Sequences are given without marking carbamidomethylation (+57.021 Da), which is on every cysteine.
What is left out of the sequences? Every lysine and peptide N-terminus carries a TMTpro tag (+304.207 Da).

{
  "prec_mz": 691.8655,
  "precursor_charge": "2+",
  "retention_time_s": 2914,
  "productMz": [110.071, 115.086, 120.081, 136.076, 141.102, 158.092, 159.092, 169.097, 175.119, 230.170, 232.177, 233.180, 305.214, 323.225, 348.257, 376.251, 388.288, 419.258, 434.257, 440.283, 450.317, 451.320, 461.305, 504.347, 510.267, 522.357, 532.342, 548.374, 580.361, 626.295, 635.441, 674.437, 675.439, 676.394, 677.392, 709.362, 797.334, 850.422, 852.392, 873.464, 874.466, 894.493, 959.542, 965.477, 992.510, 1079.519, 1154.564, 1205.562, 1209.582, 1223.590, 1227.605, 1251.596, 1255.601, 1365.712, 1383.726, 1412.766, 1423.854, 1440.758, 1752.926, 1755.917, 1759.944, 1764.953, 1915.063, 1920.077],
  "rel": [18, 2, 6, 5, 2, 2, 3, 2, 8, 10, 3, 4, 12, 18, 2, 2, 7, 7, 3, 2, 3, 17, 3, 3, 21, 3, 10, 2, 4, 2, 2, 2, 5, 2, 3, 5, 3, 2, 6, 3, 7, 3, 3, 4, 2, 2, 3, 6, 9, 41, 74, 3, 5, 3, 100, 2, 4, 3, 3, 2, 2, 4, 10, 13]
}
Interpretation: NLPEDTFSR
Confidence: probable
Alternative assignments: none in contention
Mods: only the fixed ones
Calculated monoisotopic mass: 1381.7162 Da
Share of listed intensity explained: 13%
Cleavages seen: 4 of 8
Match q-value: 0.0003
Measured neutral mass: 1381.716 Da
Annotation:
- imm(F), 120.08
- y1-17, 158.09
- y1, 175.12
- tag ion, 305.21
- b1, 419.26
- a2, 504.35
- y4, 510.27
- b2, 532.34
- b5, 873.46

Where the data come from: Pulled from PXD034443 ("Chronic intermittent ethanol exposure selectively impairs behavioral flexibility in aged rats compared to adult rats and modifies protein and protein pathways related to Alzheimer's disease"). Source species: Rattus norvegicus. Recorded for this sample: material: hippocampus; time: young adult (8 weeks old at start); tmt mix: ethanol gavage and water gavage rats; fraction: 17. Enzymatic digestion was performed using trypsin. Data acquired on Q Exactive HF.